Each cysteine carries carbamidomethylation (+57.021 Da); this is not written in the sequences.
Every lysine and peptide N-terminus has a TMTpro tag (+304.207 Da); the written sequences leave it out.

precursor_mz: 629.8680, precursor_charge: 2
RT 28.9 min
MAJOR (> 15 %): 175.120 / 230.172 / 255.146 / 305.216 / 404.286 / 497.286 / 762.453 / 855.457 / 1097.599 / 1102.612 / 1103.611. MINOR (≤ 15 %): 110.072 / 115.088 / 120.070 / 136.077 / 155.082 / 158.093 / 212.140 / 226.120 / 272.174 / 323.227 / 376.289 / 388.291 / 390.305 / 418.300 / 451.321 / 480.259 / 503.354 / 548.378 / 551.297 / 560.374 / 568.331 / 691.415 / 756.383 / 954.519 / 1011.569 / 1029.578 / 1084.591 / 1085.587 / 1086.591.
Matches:
* VVGMAPGAPR (99%)
Modified residues: only the fixed ones
Calculated mass: 1257.7188 Da
Precursor error: +2.1 ppm
Backbone bonds with an ion: 7 of 9
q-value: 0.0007
From protein: Tsc22 domain family, member 4 (Tsc22d4, D3YZZ4)
Position in protein: 19-28
Species: Mus musculus
Order not fixed by the main ion series: P6-A8
Identified fragments:
175.120: y1
272.174: y2
497.286: y5
568.331: y6
756.383: y8
855.457: y9
404.286: b1
503.354: b2
560.374: b3
691.415: b4
762.453: b5
158.093: y1-NH3
255.146: y2-NH3
480.259: y5-NH3
551.297: y6-NH3
376.289: a1
226.120: int APG
305.216: whole tag

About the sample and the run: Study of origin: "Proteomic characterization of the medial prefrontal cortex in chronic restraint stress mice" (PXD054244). Sample organism: Mus musculus. The sample: material: medial prefrontal cortex. Peptides were produced with trypsin as the protease. Instrument of acquisition: Orbitrap Fusion Lumos.